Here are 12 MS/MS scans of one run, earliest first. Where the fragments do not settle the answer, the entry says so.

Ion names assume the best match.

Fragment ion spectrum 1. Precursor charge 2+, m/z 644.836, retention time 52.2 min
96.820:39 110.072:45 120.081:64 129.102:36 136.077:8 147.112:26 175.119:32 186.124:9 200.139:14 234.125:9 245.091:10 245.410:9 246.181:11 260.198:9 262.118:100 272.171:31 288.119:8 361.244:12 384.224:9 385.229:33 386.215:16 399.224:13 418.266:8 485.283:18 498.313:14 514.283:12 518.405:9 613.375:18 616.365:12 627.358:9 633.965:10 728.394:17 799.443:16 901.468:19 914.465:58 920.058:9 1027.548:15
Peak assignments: y1 +R = 175.12; y2 +P = 272.17; y3 +N = 386.22; y4 +V = 485.28; y5 +K = 613.38; y6 +D = 728.39; y7 +A = 799.44; y8 +D = 914.47; y9 +I = 1027.55; y9++ = 514.28; b2 +FN = 262.12; b2-NH3 = 245.09; a2 = 234.13; imm. F = 120.08
Candidate: FNIDADKVNPR (confident, 99%)
Calculated monoisotopic mass: 1287.6571 Da | Share of listed intensity explained: 53% | Backbone bonds with an ion: 9 of 10 | Observed mass: 1287.657 Da

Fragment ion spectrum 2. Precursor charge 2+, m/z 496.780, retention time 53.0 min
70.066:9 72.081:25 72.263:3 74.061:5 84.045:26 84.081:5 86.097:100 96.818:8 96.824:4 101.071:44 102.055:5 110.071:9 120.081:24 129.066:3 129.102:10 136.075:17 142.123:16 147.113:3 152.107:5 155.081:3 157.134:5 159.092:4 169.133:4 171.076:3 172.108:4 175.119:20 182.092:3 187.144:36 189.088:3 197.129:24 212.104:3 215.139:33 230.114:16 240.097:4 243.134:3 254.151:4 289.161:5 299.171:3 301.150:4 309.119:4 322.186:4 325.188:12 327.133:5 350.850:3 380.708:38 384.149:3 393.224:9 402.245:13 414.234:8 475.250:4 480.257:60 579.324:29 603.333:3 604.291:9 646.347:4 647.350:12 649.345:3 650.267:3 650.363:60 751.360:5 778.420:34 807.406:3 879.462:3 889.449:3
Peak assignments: y1 +R = 175.12; y2 +F = 322.19; y3 +A = 393.22; y4 +S = 480.26; y5 +V = 579.32; y6 +A = 650.36; y7 +Q = 778.42; y8 +T = 879.46; b2 +LT = 215.14; b4 +QA = 414.23; y7-H2O++ = 380.71; b2-H2O = 197.13; b3-H2O = 325.19; a2 = 187.14; int. TQ-H2O = 212.10; int. TQ = 230.11; int. QAV = 299.17; int. TQA = 301.15; imm. V = 72.08; imm. T = 74.06; imm. Q-NH3 = 84.05; imm. L/I = 86.10; imm. Q = 101.07; imm. F = 120.08
Candidate: LTQAVSAFR (confident, 99%)
Calculated monoisotopic mass: 991.5451 Da | Share of listed intensity explained: 74% | Backbone bonds with an ion: 8 of 8 | Observed mass: 991.545 Da

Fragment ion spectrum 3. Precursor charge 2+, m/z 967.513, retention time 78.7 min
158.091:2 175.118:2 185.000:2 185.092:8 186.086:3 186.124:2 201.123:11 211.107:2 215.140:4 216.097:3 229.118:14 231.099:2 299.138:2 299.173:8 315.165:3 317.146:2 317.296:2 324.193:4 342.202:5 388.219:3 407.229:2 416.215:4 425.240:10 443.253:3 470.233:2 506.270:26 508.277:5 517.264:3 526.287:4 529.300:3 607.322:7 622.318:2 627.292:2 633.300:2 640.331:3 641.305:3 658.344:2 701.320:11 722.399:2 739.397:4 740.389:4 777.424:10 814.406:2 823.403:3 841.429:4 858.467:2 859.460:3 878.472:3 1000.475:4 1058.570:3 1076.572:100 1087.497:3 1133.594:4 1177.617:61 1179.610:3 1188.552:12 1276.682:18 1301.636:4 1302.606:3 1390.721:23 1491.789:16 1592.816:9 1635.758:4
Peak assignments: y1 +R = 175.12; y4 +PYA = 506.27; y5 +T = 607.32; y7 +GL = 777.42; y8 +T = 878.47; y10 +PT = 1076.57; y11 +T = 1177.62; y12 +V = 1276.68; y13 +N = 1390.72; y14 +T = 1491.79; y15 +T = 1592.82; b2 +EV = 229.12; b3 +L = 342.20; b4 +T = 443.25; b6 +TN = 658.34; b8 +VT = 858.47; y1-NH3 = 158.09; y10-H2O = 1058.57; b2-H2O = 211.11; b3-H2O = 324.19; b4-H2O = 425.24; b5-H2O = 526.29; b6-H2O = 640.33; b6-NH3 = 641.31; b7-H2O = 739.40; b7-NH3 = 740.39; b8-NH3 = 841.43; a2 = 201.12; int. LT = 215.14; int. TN = 216.10; int. TNV = 315.17; int. TTN = 317.15; int. TTNV = 416.22
Candidate: EVLTTNVTPTTGLTPYAR (confident, 99%)
Calculated monoisotopic mass: 1933.0157 Da | Share of listed intensity explained: 77% | Backbone bonds with an ion: 12 of 17 | Observed mass: 1933.011 Da

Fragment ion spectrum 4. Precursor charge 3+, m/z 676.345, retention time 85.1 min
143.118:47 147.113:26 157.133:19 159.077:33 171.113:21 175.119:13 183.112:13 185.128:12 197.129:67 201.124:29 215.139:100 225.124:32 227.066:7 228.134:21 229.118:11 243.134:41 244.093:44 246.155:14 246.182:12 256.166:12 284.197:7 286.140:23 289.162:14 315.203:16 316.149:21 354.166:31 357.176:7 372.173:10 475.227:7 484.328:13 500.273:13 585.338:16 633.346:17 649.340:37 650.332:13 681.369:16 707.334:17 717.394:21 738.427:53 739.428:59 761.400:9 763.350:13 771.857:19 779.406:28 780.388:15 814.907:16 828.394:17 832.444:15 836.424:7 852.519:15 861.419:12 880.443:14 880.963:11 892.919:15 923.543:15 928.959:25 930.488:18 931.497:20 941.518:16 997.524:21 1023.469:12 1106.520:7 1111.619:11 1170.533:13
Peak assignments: y1 +K = 147.11; y14++ = 814.91; y16++ +DL = 928.96; b2 +AV = 171.11; b3 +D = 286.14; a2 = 143.12
Candidate: AVDLSAEKYC[+57.0215]SVALMLEK (possible, 60%)
Observed mass: 2026.013 Da

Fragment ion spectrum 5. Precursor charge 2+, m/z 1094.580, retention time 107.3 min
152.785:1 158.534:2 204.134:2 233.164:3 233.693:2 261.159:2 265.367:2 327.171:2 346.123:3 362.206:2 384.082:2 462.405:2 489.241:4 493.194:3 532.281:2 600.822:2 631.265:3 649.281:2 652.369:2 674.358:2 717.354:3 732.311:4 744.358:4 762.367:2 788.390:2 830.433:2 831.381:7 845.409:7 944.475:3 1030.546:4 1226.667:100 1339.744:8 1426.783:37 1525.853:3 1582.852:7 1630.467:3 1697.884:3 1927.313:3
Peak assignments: y4 = 489.24; y6 +EV = 717.35; y7 +I = 830.43; y9 +TV = 1030.55; y11 +PV = 1226.67; y12 +I = 1339.74; y13 +S = 1426.78; y14 +V = 1525.85; y16 +DG = 1697.88; b2 +IF = 261.16; b3 +T = 362.21; b7 = 762.37; b7-H2O = 744.36; b8-H2O = 831.38; b9-H2O = 944.48; a2 = 233.16; int. TED = 346.12; int. FTED = 493.19
Candidate: IFTEDGVSIPVTVIEVEANR (confident, 99%)
Calculated monoisotopic mass: 2187.1423 Da | Share of listed intensity explained: 78% | Backbone bonds with an ion: 11 of 19 | Observed mass: 2187.145 Da

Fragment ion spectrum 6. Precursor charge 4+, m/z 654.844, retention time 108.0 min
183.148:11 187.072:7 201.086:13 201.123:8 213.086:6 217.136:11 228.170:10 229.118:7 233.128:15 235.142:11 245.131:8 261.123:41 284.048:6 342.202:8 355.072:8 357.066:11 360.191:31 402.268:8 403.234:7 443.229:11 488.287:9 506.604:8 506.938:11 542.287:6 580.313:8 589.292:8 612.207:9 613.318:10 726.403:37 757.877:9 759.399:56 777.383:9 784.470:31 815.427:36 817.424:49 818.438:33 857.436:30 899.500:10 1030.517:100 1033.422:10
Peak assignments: y3 +LDR = 403.23; y5 +GE = 589.29; y7 +ST = 777.38; y10 +PGV = 1030.52; y14++ = 759.40; y14+++ = 506.60; b7 = 726.40; b8 +M = 857.44; a3 = 228.17; int. EVL = 342.20; int. PYV = 360.19; int. PYVK = 488.29; y14+++ 13C = 506.94
Candidate: LAAEVLEMIEPYVKPGVSTGELDR (probable, 90%)
Calculated monoisotopic mass: 2615.3517 Da | Share of listed intensity explained: 45% | Backbone bonds with an ion: 7 of 23 | Observed mass: 2615.347 Da

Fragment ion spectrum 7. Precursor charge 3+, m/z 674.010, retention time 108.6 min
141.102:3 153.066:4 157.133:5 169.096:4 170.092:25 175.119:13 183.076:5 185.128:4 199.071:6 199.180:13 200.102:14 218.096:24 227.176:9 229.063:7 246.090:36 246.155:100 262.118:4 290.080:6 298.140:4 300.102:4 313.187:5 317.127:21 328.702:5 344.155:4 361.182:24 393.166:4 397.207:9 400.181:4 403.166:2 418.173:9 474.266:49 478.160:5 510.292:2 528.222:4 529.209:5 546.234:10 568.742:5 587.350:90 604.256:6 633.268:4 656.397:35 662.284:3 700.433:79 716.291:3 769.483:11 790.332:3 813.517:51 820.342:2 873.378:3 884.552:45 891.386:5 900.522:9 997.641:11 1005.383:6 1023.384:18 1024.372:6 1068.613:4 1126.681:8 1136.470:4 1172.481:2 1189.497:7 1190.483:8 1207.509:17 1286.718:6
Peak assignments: y1 +R = 175.12; y2 +A = 246.16; y3 +D = 361.18; y4 +I = 474.27; y5 +L = 587.35; y6 +L = 700.43; y7 +I = 813.52; y8 +A = 884.55; y9 +L = 997.64; y10 +E = 1126.68; y11 +C[+57.0215] = 1286.72; b2 +NM = 246.09; b3 +A = 317.13; b4 +T = 418.17; b6 +GA = 546.23; b7 +S = 633.27; b10 +TC[+57.0215]E = 1023.38; b11 +L = 1136.47; b12 +A = 1207.51; y3-NH3 = 344.16; b2-NH3 = 229.06; b3-NH3 = 300.10; b6-H2O = 528.22; b6-NH3 = 529.21; b10-H2O = 1005.38; b12-H2O = 1189.50; b12-NH3 = 1190.48; a2 = 218.10; int. LA-CO = 157.13; int. LA = 185.13; int. IL-CO = 199.18; int. IL = 227.18; int. C[+57.0215]E = 290.08; int. C[+57.0215]EL = 403.17; int. STC[+57.0215]E = 478.16
Candidate: NMATGASTC[+57.0215]ELAILLIDAR (confident, 99%)
Calculated monoisotopic mass: 2019.0129 Da | Share of listed intensity explained: 78% | Backbone bonds with an ion: 16 of 18 | Observed mass: 2019.008 Da

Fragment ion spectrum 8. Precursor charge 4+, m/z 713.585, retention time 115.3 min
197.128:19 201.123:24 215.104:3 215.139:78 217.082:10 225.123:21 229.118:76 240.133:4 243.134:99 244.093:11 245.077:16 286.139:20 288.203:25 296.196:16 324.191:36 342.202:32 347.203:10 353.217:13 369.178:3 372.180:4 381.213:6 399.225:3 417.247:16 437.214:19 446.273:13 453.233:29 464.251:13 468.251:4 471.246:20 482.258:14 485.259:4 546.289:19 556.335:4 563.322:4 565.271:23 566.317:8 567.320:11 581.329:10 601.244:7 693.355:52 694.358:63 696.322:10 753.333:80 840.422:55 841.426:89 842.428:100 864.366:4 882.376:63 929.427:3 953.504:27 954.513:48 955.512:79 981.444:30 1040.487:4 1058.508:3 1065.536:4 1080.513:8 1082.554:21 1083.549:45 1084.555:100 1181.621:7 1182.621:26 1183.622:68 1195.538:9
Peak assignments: y3 +FDR = 437.21; y4 +Q = 565.27; y6 +GM = 753.33; y7 +E = 882.38; y8 +V = 981.44; y9 +V = 1080.51; y10 +D = 1195.54; b3 +EGV = 286.14; b4 +I = 399.23; b11 = 1058.51; y7-H2O = 864.37; b4-H2O = 381.21; b5-H2O = 482.26; b6-H2O = 581.33; b11-H2O = 1040.49
Candidate: EGVITVEDGTGLQDELDVVEGMQFDR (probable, 90%)
Calculated monoisotopic mass: 2850.3229 Da | Share of listed intensity explained: 17% | Backbone bonds with an ion: 10 of 25 | Observed mass: 2850.311 Da

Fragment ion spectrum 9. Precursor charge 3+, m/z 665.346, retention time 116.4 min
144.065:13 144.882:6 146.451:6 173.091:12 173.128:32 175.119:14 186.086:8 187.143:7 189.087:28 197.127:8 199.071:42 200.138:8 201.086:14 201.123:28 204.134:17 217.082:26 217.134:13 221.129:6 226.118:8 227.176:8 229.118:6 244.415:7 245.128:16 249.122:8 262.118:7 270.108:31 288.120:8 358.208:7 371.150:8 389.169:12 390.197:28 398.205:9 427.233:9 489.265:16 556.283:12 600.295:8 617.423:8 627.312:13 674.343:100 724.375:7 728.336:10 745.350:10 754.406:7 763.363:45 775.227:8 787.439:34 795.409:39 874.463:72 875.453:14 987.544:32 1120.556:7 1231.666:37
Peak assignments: y2 +GK = 204.13; y4 +GE = 390.20; y5 +V = 489.27; y7 +GQ = 674.34; y8 +L = 787.44; y9 +S = 874.46; y10 +I = 987.54; y12 +PF = 1231.67; b2 +DT = 217.08; b3 +A = 288.12; b4 +T = 389.17; b7 +FNL = 763.36; b10 +PFI = 1120.56; y6-NH3 = 600.30; b2-H2O = 199.07; b3-H2O = 270.11; b4-H2O = 371.15; b7-H2O = 745.35; a2 = 189.09; int. TA = 173.09; int. IS-CO = 173.13; int. GQ = 186.09; int. IS = 201.12; int. PF-CO = 217.13; int. TF-CO = 221.13; int. PF = 245.13; int. TF = 249.12; int. FN = 262.12
Candidate: DTATFNLPFISLGQVGEGK (confident, 99%)
Calculated monoisotopic mass: 1993.0157 Da | Share of listed intensity explained: 74% | Backbone bonds with an ion: 11 of 18 | Observed mass: 1993.016 Da

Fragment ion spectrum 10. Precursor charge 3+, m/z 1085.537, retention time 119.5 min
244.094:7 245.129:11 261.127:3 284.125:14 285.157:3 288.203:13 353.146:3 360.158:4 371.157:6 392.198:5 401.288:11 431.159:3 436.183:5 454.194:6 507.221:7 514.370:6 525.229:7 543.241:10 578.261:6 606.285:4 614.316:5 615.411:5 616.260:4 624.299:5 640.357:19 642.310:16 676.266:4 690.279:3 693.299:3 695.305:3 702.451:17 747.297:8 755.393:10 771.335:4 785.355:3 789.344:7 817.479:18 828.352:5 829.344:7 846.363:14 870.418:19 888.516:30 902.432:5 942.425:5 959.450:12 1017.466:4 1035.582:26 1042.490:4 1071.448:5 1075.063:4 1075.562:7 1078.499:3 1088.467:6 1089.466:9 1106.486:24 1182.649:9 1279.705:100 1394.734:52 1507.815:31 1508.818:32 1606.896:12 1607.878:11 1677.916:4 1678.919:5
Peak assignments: y2 +IR = 288.20; y3 +I = 401.29; y4 +L = 514.37; y6 +ST = 702.45; y7 +D = 817.48; y8 +A = 888.52; y9 +F = 1035.58; y10 +F = 1182.65; y11 +P = 1279.71; y11++ = 640.36; y12 +D = 1394.73; y13 +I = 1507.82; y14 +V = 1606.90; y15 +A = 1677.92; y20++ = 1075.06; b3 +GIN = 285.16; b6 +ESD = 616.26; b7 +M = 747.30; b8 +V = 846.36; b9 +L = 959.45; b10 +M[+15.9949] = 1106.49; b8-H2O = 828.35; b8-NH3 = 829.34; b9-NH3 = 942.43; b10-CH4SO = 1042.49; b10-H2O = 1088.47; b10-NH3 = 1089.47; int. NE = 244.09; int. PF = 245.13; int. LM[+15.9949] = 261.13; int. PDA = 284.13; int. DPF = 360.16; int. PDAS = 371.16; int. PFF = 392.20; int. M[+15.9949]PDA = 431.16; int. DPFF = 507.22; int. PDASTA = 543.24; int. PFFAD = 578.26; y20++ 13C = 1075.56; y13 13C = 1508.82; y15 13C = 1678.92
Candidate: GINESDMVLM[+15.9949]PDASTAVIDPFFADSTLIIR (confident, 99%)
Calculated monoisotopic mass: 3253.5887 Da | Share of listed intensity explained: 81% | Backbone bonds with an ion: 19 of 29 | Observed mass: 3253.589 Da

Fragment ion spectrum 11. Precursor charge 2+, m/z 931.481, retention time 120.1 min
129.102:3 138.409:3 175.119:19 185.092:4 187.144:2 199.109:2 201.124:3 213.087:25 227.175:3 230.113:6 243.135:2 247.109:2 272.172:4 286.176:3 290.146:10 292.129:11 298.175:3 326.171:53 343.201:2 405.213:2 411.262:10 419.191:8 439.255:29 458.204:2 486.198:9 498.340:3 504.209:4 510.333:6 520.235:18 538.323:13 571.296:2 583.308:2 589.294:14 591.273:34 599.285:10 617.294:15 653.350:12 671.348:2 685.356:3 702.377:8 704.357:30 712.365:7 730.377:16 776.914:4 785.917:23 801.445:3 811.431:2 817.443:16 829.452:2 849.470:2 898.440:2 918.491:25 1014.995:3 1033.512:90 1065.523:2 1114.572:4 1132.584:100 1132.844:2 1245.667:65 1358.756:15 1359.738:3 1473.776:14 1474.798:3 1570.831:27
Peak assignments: y1 +R = 175.12; y2 +D = 290.15; y3 +E = 419.19; y4 +T = 520.24; y5 +A = 591.27; y6 +L = 704.36; y7 +L = 817.44; y8 +T = 918.49; y9 +D = 1033.51; y10 +V = 1132.58; y11 +L = 1245.67; y12 +L = 1358.76; y13 +D = 1473.78; y14 +P = 1570.83; y14++ = 785.92; b3 +SGF = 292.13; b5 +PD = 504.21; b6 +L = 617.29; b7 +L = 730.38; b8 +V = 829.45; y10-H2O = 1114.57; y14-H2O++ = 776.91; b5-H2O = 486.20; b6-H2O = 599.29; b7-H2O = 712.37; b8-H2O = 811.43; a6 = 589.29; a7 = 702.38; a8 = 801.45; int. PD-CO = 185.09; int. PD = 213.09; int. LL = 227.18; int. LAT = 286.18; int. PDL = 326.17; int. PDLL = 439.26; int. PDLLV = 538.32; int. PDLLVD = 653.35
Candidate: SGFPDLLVDTLLATEDR (confident, 99%)
Calculated monoisotopic mass: 1860.9469 Da | Share of listed intensity explained: 90% | Backbone bonds with an ion: 14 of 16 | Observed mass: 1860.947 Da

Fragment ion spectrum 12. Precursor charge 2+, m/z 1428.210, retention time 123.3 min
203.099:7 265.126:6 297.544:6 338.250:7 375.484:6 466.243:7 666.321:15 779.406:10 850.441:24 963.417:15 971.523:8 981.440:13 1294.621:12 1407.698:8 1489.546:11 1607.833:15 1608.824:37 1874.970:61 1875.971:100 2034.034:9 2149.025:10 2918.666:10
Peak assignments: y3 +YQR = 466.24; y5 +AE = 666.32; y6 +L = 779.41; y7 +A = 850.44; y11 = 1294.62; y12 +L = 1407.70; y14 +SL = 1607.83; y17 +PAV = 1874.97; b9 = 981.44; b9-H2O = 963.42; y17 13C = 1875.97
Candidate: LGYSWTDSAPAVSLLDTLDALAEYQR (probable, 90%)
Calculated monoisotopic mass: 2854.4025 Da | Share of listed intensity explained: 71% | Backbone bonds with an ion: 8 of 25 | Observed mass: 2854.405 Da

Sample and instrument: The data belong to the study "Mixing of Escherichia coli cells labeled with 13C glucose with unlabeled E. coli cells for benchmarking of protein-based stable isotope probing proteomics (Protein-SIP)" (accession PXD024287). Organism(s): Escherichia coli. Sample conditions: strain: K-12; material: cell pellet; medium: M9 minimal medium with glucose. Protease for the digest: trypsin. Fragment spectra were generated by HCD and measured on Q Exactive Plus.